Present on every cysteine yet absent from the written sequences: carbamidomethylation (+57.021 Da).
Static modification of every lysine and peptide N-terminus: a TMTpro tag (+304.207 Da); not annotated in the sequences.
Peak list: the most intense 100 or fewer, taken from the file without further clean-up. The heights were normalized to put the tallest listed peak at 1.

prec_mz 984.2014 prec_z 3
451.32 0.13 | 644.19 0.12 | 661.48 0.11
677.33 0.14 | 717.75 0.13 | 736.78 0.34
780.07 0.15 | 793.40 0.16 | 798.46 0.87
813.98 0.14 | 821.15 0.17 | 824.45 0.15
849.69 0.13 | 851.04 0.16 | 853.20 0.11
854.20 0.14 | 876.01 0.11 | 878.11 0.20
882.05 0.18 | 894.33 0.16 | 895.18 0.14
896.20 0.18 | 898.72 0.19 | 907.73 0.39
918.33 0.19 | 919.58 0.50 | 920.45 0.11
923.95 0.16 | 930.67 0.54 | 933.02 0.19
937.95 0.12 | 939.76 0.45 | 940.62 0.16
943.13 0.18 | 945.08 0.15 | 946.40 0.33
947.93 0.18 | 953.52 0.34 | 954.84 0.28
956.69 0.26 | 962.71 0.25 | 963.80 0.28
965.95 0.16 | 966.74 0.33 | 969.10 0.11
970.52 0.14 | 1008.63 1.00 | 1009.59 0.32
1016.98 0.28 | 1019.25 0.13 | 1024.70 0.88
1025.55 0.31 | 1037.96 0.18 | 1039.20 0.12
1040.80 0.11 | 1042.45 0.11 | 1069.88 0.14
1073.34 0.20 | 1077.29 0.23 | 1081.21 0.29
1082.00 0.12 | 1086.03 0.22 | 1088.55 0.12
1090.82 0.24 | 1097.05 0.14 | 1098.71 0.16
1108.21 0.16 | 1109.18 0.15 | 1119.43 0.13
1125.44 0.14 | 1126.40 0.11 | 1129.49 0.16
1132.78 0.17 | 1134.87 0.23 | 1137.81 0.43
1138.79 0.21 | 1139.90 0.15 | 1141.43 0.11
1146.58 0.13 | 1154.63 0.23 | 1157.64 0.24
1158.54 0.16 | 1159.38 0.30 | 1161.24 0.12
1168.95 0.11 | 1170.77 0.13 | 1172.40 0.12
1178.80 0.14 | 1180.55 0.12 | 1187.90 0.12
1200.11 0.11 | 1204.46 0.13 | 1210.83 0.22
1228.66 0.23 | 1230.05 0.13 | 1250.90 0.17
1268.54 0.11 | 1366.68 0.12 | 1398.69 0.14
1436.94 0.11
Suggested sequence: VASVYEAPGFFLDLEPIPGALDAVR (very likely, 90%)
Mods: only the fixed ones
Formula: C132[13C]7H213N29[15N]2O39
Error: +0.4 ppm
Matched intensity: 27%
Cleavages seen: 9 of 24
From protein: 5'(3')-deoxyribonucleotidase, cytosolic type (NT5C, Q8TCD5)
Peak labels: 661.48 b4, 798.46 y8, 824.45 b5, 851.04 b13++, 907.73 b14++, 953.52 b6, 1008.63 y10, 1009.59 y10 M+1, 1024.70 b7, 1025.55 b7 M+1, 1077.29 b17++, 1137.81 y11, 1138.79 y11 M+1, 1178.80 b9, 1250.90 y12

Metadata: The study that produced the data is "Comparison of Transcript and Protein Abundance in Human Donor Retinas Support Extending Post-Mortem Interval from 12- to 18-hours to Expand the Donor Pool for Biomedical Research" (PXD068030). Biological source: Homo sapiens. Retina punches were lysed in SDS/TEAB by bead beating and sonication, then S-Trap trypsin digested and TMTpro 16-plex labelled. The mixture was split into 20 online high-pH fractions, then run on low-pH 140-min RP LC on an Orbitrap Eclipse with SPS-MS3. Conditions of this sample: material: retina (macular punch inferior to fovea); mixed in multiplex: post-mortem interval 12 h and 18 h, 7 donors; fraction: high pH fraction 90% acetonitrile. Digested with trypsin. Which instrument and fragmentation? Orbitrap Eclipse and CID. Expect fragment mass errors of up to 0.5 m/z.